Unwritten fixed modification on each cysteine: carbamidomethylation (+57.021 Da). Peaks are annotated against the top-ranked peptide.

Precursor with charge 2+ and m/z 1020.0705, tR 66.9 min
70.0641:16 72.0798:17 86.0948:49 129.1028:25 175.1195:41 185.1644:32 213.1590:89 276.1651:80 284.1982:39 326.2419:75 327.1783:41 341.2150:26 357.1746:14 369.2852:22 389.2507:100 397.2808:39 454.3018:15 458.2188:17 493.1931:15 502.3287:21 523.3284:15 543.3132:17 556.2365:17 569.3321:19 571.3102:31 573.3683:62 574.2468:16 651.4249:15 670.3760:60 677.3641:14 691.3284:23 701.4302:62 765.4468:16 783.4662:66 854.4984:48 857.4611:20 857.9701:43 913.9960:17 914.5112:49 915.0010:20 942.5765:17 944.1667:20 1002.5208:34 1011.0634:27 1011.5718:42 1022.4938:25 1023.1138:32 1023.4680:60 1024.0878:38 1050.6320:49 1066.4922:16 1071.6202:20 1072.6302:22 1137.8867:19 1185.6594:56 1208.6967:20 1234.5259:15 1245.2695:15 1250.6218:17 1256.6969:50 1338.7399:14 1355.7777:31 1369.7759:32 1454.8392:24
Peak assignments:
* 175.1195 = y1 +R
* 276.1651 = y2 +T
* 389.2507 = y3 +L
* 502.3287 = y4 +L
* 573.3683 = y5 +A
* 701.4302 = y6 +Q
* 942.5765 = y8 +QI
* 1071.6202 = y9 +E
* 1185.6594 = y10 +N
* 1256.6969 = y11 +A
* 1369.7759 = y12 +L
* 857.4611 = y16^2+
* 913.9960 = y17^2+ +I
* 213.1590 = b2 +IV
* 326.2419 = b3 +I
* 397.2808 = b4 +A
* 454.3018 = b5 +G
* 569.3321 = b6 +D
* 670.3760 = b7 +T
* 783.4662 = b8 +L
* 854.4984 = b9 +A
* 1338.7399 = b13
* 765.4468 = b8-18
* 185.1644 = a2
* 369.2852 = a4
* 1011.0634 = p-18^2+
* 1011.5718 = p-17^2+
* 284.1982 = int. VIA
* 357.1746 = int. IAGD
* 72.0798 = immonium V
* 86.0948 = immonium L/I
* 1072.6302 = y9 M+1
Match: IVIAGDTLANEQIQALLTR
Match probability: 99%
Elemental formula: C89H155N25O29; Calculated mass: 2038.1423 Da; Precursor mass error: -7.7 ppm; Share of listed intensity explained: 61%; Bonds covered: 16 of 18; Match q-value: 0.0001; Precursor neutral mass: 2038.126 Da; Residues whose order the peaks leave open: I1-V2, Q12-I13

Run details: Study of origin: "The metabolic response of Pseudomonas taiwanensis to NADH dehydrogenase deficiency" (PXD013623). Taxon: Pseudomonas taiwanensis. The study tests whether the three respiratory-chain NADH dehydrogenases of the obligate aerobe Pseudomonas taiwanensis are essential, and how knocking out their genes affects physiology and metabolism. Proteomes of wild type and knockout strains were sampled at early, mid and late exponential growth. Conditions of this sample: strain: VLB120; material: cells. The protease used was trypsin. MS/MS acquired on 6550 iFunnel Q-TOF LC/MS.